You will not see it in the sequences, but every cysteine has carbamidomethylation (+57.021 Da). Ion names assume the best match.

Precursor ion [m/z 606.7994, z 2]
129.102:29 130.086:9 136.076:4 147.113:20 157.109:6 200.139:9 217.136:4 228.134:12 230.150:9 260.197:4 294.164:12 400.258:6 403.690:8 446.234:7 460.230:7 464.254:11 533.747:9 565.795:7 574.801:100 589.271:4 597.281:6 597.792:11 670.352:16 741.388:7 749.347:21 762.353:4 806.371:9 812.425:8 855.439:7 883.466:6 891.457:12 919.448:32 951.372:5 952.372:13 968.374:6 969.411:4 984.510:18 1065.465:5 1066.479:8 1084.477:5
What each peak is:
y1-H2O	129.102
y1-NH3	130.086
y1	147.113
y2-CH4SO	230.150
b2	294.164
y4-CH4SO	400.258
b7^2	403.690
b8^2	460.230
y4	464.254
b9^2	533.747
p-CH4SO^2	574.801
p-H2O^2	597.792
b6	749.347
b7	806.371
y8-CH4SO	855.439
a8	891.457
b8	919.448
b9	1066.479
Ranking: {"RHPGWDGIM[+15.9949]K": 0.99}
Mods: oxidation on M9; Molecular formula: C53H81N17O14S; Calculated monoisotopic mass: 1211.5870 Da; Precursor mass error: -2.2 ppm; Backbone bonds with an ion: 5 of 9; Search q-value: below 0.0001; Neutral mass: 1211.584 Da; Residues whose order the peaks leave open: R1-H2, P3-D6

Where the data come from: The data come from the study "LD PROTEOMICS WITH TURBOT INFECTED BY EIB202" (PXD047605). The sample originates from Scophthalmus maximus. Recorded for this sample: material: liver lipid droplets; time: 48 hours post-injection; treatment: PBS injection (control). The sample was digested using trypsin. Which instrument and fragmentation? Q Exactive HF and HCD.